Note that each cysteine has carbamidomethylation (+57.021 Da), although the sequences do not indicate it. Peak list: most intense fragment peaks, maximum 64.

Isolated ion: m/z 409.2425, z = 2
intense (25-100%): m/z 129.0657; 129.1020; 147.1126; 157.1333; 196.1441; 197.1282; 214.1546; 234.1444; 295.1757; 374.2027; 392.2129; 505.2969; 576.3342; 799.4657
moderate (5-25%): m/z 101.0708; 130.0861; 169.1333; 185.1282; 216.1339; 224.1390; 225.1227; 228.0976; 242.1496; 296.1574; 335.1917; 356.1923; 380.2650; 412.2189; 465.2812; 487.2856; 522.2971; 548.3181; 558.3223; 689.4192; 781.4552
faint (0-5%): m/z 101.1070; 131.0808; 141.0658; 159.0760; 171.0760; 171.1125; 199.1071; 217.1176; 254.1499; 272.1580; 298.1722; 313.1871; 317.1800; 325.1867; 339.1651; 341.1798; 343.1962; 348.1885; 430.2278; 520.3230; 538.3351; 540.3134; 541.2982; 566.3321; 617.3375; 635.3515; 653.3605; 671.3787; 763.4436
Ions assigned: a1+ (101.0708); imm(K) (101.1070); y1-H2O+ (129.1020); y1-NH3+ (130.0861); internal GT-CO (131.0808); internal GT-H2O (141.0658); y1+ (147.1126); internal IA-CO (157.1333); internal GT (159.0760); internal LG (171.1125); internal IA (185.1282); a2+ (214.1546); y2-H2O+ (216.1339); y2-NH3+ (217.1176); b2-H2O+ (224.1390); b2-NH3+ (225.1227); y2+ (234.1444); b2+ (242.1496); internal LGT-H2O (254.1499); internal LGT (272.1580); b3-H2O+ (295.1757); b3-NH3+ (296.1574); b3+ (313.1871); y3-H2O+ (317.1800); y3+ (335.1917); internal ALGT (343.1962); y4-H2O+ (374.2027); y4+ (392.2129); b5-H2O+ (465.2812); y5-H2O+ (487.2856); y5+ (505.2969); y6-H2O+ (558.3223); b6-H2O+ (566.3321); y6+ (576.3342); b7-H2O+ (653.3605); y7+ (689.4192)
Peptide call: QIALGTSK, 99%
PTMs: none; Chemical formula: C35H64N10O12; Mass error: -0.1 ppm; Bond coverage: 7 of 7; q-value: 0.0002; Order taken from the database: none

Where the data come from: The sample: material: cells. Proteins were proteolysed with trypsin. Acquisition was done on Orbitrap Fusion Lumos.